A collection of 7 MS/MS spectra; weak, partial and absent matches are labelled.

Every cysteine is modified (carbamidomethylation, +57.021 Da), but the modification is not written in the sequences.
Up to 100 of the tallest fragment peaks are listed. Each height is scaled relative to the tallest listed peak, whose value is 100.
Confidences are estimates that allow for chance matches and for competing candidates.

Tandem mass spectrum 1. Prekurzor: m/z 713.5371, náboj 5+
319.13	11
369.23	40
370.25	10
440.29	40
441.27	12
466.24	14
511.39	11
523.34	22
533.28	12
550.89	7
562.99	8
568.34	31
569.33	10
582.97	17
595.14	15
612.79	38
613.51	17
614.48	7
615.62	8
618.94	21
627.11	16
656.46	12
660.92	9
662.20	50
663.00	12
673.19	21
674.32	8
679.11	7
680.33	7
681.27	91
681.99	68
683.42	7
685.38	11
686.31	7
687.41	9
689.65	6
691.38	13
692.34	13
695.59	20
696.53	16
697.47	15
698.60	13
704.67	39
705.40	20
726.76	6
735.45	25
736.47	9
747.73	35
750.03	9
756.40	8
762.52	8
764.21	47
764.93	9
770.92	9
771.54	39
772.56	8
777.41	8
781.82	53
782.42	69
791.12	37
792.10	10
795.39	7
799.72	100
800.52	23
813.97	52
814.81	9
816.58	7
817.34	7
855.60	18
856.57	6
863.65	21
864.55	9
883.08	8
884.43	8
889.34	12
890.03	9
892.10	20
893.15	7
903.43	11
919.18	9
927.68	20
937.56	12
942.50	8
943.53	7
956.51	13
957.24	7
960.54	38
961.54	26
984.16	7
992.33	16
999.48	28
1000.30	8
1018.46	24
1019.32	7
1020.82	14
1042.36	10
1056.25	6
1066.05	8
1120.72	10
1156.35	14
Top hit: KAEAADKAEDAEAQPAEGAEGAEAKPESGGEGAAPPR with an M+1 precursor, probability 95%
Mods: none | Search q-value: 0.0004 | Protein's organism: Chlamydomonas reinhardtii
Peak labels: {"369.23": "y3", "370.25": "y3 M+1", "440.29": "y4", "441.27": "y4 M+1", "511.39": "y5", "550.89": "b11(2+)", "562.99": "y12(2+)", "568.34": "y6", "569.33": "y6 M+1", "704.67": "b22(3+)", "747.73": "b23(3+)", "762.52": "y16(2+)", "791.12": "y17(2+)", "813.97": "b25(3+)", "855.60": "y18(2+)", "863.65": "b17(2+)", "892.10": "b18(2+)", "927.68": "b19(2+)", "984.16": "y21(2+)", "1020.82": "b21(2+)", "1056.25": "b22(2+)", "1120.72": "b23(2+)", "1156.35": "b24(2+)"}

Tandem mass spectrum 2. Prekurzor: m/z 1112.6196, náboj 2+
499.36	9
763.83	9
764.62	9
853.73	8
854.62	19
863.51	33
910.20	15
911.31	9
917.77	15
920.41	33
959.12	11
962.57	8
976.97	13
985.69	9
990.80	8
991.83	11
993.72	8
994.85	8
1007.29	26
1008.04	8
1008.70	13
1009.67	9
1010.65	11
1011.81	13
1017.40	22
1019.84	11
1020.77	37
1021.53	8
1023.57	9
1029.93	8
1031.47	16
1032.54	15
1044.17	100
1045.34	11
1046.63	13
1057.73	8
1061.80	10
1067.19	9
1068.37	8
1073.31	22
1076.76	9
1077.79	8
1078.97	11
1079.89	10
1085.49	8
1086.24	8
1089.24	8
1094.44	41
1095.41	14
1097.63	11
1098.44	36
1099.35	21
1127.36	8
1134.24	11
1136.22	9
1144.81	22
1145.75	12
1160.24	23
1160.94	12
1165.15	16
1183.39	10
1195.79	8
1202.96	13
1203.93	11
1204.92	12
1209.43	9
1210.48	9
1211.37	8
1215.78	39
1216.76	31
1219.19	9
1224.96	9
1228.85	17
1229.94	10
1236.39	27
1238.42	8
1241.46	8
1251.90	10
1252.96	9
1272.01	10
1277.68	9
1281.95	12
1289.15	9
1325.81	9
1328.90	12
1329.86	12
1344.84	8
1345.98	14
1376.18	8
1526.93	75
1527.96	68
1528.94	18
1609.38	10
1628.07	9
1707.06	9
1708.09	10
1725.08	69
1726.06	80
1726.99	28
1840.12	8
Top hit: LASLNPTPTIALNEASELLQK with an M+1 precursor, probability 95%
Mods: none | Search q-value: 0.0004 | Protein's organism: Chlamydomonas reinhardtii
Peak labels: {"499.36": "b5", "920.41": "y17(2+)", "1008.70": "b10", "1009.67": "b10 M+1", "1144.81": "y10", "1145.75": "y10 M+1", "1215.78": "y11", "1216.76": "y11 M+1", "1328.90": "y12", "1329.86": "y12 M+1", "1526.93": "y14", "1527.96": "y14 M+1", "1628.07": "y15", "1707.06": "y16-H2O", "1708.09": "y16-H2O M+1", "1725.08": "y16", "1726.06": "y16 M+1"}

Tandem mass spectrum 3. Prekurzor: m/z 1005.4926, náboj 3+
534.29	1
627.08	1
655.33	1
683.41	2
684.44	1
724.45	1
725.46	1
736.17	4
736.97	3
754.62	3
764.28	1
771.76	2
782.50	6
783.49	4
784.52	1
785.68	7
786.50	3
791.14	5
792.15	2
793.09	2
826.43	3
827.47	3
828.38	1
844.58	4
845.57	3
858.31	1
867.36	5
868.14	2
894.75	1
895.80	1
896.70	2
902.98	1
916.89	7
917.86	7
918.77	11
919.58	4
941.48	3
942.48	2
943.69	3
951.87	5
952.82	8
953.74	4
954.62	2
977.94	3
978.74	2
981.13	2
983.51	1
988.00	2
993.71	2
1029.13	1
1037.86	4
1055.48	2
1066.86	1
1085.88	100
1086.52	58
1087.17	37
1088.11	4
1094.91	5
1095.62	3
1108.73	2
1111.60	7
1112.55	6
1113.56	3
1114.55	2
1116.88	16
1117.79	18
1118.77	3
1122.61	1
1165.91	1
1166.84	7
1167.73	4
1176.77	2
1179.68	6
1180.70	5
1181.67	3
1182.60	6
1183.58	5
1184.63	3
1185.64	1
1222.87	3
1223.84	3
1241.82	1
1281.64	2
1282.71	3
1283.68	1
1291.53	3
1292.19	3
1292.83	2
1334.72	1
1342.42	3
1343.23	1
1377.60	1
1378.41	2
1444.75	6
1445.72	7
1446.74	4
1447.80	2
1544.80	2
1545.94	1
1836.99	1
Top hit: YPATHLVPSAAAPGHVYVAGLDYECAAGR with an M+1 precursor, probability 99%
Mods: only the fixed ones | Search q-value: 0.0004 | Protein's organism: Chlamydomonas reinhardtii
Peak labels: {"683.41": "b6", "684.44": "b6 M+1", "736.17": "b15(2+)", "782.50": "b7", "785.68": "b16(2+)", "826.43": "y7", "918.77": "y27(3+)", "941.48": "y8", "942.48": "y8 M+1", "1085.88": "b22-H2O(2+)", "1111.60": "y10", "1112.55": "y10 M+1", "1116.88": "y22(2+)", "1179.68": "b12", "1180.70": "b12 M+1", "1182.60": "y11", "1183.58": "y11 M+1", "1222.87": "y24(2+)", "1281.64": "y12", "1444.75": "y13"}

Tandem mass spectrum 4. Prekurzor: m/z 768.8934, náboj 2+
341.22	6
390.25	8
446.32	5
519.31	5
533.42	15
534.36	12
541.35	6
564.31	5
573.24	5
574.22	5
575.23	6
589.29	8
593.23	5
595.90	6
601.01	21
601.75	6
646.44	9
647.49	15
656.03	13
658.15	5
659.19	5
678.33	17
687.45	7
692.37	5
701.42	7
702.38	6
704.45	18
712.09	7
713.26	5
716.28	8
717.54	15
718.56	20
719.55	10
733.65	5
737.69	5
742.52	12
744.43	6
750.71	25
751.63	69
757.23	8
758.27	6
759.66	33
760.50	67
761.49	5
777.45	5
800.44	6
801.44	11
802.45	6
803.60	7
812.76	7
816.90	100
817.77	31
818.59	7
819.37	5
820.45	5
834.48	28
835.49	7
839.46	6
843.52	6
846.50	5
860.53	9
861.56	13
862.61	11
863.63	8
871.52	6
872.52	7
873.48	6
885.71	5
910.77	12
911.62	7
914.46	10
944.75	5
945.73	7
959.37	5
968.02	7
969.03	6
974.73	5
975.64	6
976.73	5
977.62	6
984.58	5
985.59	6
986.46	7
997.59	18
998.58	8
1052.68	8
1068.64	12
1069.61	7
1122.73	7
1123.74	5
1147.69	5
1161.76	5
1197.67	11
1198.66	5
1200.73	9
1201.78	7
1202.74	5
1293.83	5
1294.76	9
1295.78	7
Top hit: ENMDTQVALSLVSK with an M+2 precursor, probability 98%
Mods: none | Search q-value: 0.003 | Protein's organism: Chlamydomonas reinhardtii
Peak labels: {"446.32": "y4", "533.42": "y5", "646.44": "y6", "701.42": "b6-H2O", "717.54": "y7", "800.44": "b7-H2O", "801.44": "b7-NH3", "802.45": "b7-NH3 M+1", "816.90": "y8", "817.77": "y8 M+1", "861.56": "a8", "871.52": "b8-H2O", "872.52": "b8-NH3", "944.75": "y9", "984.58": "b9-H2O", "985.59": "b9-NH3"}

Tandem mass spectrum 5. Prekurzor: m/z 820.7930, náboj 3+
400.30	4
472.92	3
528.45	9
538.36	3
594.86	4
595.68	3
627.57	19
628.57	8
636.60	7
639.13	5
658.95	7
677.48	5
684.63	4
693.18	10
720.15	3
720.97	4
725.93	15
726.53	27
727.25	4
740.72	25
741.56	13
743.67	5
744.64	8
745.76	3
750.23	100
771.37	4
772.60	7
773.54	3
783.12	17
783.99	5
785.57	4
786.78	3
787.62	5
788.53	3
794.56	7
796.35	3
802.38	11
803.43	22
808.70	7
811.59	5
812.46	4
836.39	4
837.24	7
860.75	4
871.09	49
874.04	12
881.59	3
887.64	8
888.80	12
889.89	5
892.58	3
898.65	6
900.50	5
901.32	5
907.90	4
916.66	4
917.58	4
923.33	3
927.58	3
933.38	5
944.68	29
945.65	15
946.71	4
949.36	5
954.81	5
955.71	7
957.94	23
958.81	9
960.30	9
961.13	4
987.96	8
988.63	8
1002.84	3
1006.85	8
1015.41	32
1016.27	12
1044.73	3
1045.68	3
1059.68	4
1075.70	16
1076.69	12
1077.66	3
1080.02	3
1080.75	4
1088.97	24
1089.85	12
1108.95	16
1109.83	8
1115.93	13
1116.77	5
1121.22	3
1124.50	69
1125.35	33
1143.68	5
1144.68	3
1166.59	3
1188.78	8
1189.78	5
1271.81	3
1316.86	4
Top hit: LVAFDNQKQVQIMGFLVQRPK with an M+1 precursor, probability 98%
Mods: none | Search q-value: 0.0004
Peak labels: {"400.30": "y3", "528.45": "y4", "627.57": "y5", "628.57": "y5 M+1", "693.18": "b12(2+)", "726.53": "y18(3+)", "740.72": "y6", "741.56": "y6 M+1", "750.23": "y19(3+) or b13-NH3(2+)", "783.12": "y20(3+)", "887.64": "y7", "916.66": "b8", "944.68": "y8", "945.65": "y8 M+1", "957.94": "y16(2+) or b17-H2O(2+)", "1015.41": "y17(2+)", "1044.73": "b9", "1075.70": "y9", "1076.69": "y9 M+1", "1088.97": "y18(2+)", "1108.95": "b19(2+)", "1124.50": "y19(2+)", "1143.68": "b10", "1144.68": "b10 M+1", "1188.78": "y10", "1189.78": "y10 M+1", "1271.81": "b11", "1316.86": "y11"}

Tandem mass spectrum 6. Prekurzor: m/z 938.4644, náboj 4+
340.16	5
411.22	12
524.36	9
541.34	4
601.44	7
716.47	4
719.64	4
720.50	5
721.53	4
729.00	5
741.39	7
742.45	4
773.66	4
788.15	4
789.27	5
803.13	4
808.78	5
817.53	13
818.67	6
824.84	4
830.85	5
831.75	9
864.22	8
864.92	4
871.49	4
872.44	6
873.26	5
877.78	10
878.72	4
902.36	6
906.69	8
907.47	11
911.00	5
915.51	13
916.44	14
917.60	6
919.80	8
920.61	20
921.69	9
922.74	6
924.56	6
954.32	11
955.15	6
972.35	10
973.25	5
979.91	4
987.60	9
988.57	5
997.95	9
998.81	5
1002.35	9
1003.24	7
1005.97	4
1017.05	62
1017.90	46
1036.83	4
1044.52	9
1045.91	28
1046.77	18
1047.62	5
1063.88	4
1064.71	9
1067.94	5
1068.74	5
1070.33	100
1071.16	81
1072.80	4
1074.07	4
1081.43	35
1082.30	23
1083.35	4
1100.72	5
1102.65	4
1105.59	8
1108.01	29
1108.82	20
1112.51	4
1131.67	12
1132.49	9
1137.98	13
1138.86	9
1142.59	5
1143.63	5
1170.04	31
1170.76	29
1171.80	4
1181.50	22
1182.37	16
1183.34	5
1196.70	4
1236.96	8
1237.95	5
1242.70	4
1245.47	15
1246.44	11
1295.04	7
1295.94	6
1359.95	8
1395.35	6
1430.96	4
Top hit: QLDALCGMAAEVQSLASCVQ[Deamidated]AGHHLLAVTDALGNAR with an M+2 precursor, probability 85%
Mods: deamidation on Q20 | Protein's organism: Chlamydomonas reinhardtii
Peak labels: {"340.16": "b3-NH3", "411.22": "b4-NH3", "524.36": "b5-NH3", "541.34": "b5", "601.44": "y6", "716.47": "y7", "817.53": "y8", "818.67": "y8 M+1", "916.44": "y9", "917.60": "y9 M+1", "954.32": "y28(3+)", "987.60": "y10", "988.57": "y10 M+1", "997.95": "y29(3+)", "1017.05": "y30(3+)", "1045.91": "y20(2+)", "1070.33": "y31(3+)", "1081.43": "y21(2+)", "1100.72": "y11", "1108.01": "y32(3+)", "1131.67": "b22(2+) or y33(3+)", "1137.98": "y22(2+)", "1142.59": "b11-H2O", "1143.63": "b11-H2O M+1", "1170.04": "y34(3+)", "1181.50": "y23(2+)", "1196.70": "y12-NH3", "1245.47": "y24(2+)", "1395.35": "y27(2+)", "1430.96": "y28(2+)"}

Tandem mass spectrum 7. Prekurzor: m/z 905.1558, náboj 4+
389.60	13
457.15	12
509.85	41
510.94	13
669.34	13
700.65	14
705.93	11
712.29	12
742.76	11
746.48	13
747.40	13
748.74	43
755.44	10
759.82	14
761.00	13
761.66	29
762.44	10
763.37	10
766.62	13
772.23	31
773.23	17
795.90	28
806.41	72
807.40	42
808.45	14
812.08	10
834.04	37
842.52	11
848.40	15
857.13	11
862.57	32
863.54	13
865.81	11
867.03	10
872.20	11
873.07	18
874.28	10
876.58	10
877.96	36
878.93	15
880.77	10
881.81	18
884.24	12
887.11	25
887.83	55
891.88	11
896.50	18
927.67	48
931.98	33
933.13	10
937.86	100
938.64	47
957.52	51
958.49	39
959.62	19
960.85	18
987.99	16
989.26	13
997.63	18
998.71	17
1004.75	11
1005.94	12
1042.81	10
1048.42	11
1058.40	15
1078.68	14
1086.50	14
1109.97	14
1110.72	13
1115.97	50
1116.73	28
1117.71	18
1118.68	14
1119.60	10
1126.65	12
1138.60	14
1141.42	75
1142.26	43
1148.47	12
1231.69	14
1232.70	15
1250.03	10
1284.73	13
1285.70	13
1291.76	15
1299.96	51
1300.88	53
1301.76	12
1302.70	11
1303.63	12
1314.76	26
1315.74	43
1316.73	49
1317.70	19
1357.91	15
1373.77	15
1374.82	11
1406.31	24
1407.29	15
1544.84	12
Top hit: RDPNWHPN[Deamidated]GCNLCGQLGHQAANCPNGTINWR with an M+2 precursor, probability 80%; else RDPNWHPNGCN[Deamidated]LCGQLGHQAANCPNGTINWR with an M+2 precursor, probability 5%
Protein's organism: Chlamydomonas reinhardtii
Peak labels (top candidate): {"509.85": "b8(2+)", "669.34": "b5", "746.48": "y6", "748.74": "b19(3+)", "772.23": "b20(3+)", "806.41": "b6", "807.40": "b6 M+1", "812.08": "b13(2+)", "834.04": "b22(3+)", "848.40": "y15(2+)", "937.86": "y25(3+)", "957.52": "y8", "958.49": "y8 M+1", "997.63": "y18(2+)", "1058.40": "b9-NH3 or b18(2+)", "1231.69": "y10", "1250.03": "b22(2+)", "1299.96": "y23(2+)", "1373.77": "y12", "1374.82": "y12 M+1"}

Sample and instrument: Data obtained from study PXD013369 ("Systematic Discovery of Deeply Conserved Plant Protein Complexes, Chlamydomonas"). Species of origin: Chlamydomonas reinhardtii. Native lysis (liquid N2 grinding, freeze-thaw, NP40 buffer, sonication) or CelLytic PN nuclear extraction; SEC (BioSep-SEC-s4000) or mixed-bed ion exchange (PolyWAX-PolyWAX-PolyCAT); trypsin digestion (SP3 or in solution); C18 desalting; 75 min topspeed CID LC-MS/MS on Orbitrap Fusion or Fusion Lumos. Experimental condition: run type: fraction series; strain: UTEX 2337 (cell wall-less); material: whole cells; extract: nuclear extract (CelLytic PN kit); method: size exclusion fractionation (BioSep-SEC-s4000), Orbitrap Fusion; fraction: 27. Proteins were subjected to digestion with trypsin. The fragment scans are low resolution (about ±0.5 m/z).